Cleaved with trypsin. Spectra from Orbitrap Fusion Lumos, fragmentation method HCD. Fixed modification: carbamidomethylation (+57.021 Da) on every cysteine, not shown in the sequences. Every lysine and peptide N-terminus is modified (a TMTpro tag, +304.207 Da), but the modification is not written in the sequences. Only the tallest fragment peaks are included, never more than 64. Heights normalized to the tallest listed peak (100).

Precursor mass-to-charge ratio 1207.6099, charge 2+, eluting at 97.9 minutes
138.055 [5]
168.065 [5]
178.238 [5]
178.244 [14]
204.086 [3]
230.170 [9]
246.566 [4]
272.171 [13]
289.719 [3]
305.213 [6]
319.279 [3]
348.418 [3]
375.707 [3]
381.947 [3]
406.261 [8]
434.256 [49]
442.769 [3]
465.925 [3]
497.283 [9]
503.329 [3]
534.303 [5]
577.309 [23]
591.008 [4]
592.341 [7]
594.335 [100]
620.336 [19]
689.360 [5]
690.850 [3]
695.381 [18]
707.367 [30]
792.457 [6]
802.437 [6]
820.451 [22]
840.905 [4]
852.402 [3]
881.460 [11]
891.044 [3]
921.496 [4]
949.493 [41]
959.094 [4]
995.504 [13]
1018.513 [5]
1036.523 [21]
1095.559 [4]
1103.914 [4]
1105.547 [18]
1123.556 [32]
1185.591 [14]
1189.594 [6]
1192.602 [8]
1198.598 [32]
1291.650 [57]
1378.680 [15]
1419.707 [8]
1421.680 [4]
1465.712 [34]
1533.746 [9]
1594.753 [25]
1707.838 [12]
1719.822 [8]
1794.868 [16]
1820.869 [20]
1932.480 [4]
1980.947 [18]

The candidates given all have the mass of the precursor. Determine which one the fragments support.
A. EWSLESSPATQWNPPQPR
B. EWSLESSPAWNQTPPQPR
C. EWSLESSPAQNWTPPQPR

Which one? C, EWSLESSPAQNWTPPQPR.

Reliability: confident, 99%
Peaks accounted for: y2 (272.17), y4 (497.28), y5 (594.34), y6 (695.38), y7 (881.46), y8 (995.50), y12 (1378.68), y13 (1465.71), y14 (1594.75), y15 (1707.84), y16 (1794.87), y17 (1980.95), b1 (434.26), b2 (620.34), b3 (707.37), b4 (820.45), b5 (949.49), b6 (1036.52), b7 (1123.56), b9 (1291.65), b10 (1419.71), b11 (1533.75), b12 (1719.82), b13 (1820.87), y5-NH3 (577.31), b3-H2O (689.36), b4-H2O (802.44), b6-H2O (1018.51), b7-H2O (1105.55), a1 (406.26), a2 (592.34), a4 (792.46), a5 (921.50), a7 (1095.56), prec-H2O++ (1198.60), intact tag (305.21)